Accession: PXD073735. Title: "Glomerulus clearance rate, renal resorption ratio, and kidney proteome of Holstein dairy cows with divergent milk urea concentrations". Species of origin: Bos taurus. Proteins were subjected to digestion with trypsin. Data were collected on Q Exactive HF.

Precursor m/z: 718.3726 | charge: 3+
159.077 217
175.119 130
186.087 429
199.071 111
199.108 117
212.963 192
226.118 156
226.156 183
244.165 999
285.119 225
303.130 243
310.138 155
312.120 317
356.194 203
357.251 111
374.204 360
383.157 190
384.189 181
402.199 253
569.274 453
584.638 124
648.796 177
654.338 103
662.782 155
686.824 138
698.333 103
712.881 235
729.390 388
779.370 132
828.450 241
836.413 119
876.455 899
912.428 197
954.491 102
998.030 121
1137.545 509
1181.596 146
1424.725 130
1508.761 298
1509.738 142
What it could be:
1. TGSGVPTEPKELEENEVIPK - high
Modifications: none
Precursor mass error: +2.8 ppm
Matched intensity: 48%
Cleavages seen: 8 of 19
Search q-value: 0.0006
Protein match: Syndecan (SDC4, E1BKS1)
Location: 96-115
Protein's organism: Bos taurus
Stretches of unproven order: T1-G2, S3-G4, P6-E8, P9-K10, E11-E13, E14-V17, P19-K20
Ions assigned:
y2	244.165
y15^2+	876.455
a5	374.204
b5	402.199
b4	303.130
y7	828.450
y12^2+	712.881
b4-H2O	285.119
b2	159.077
y2-H2O	226.156
b5-H2O	384.189
y10-H2O	1181.596
y18^2+	998.030
internal-PT	199.108
y3	357.251
b10	954.491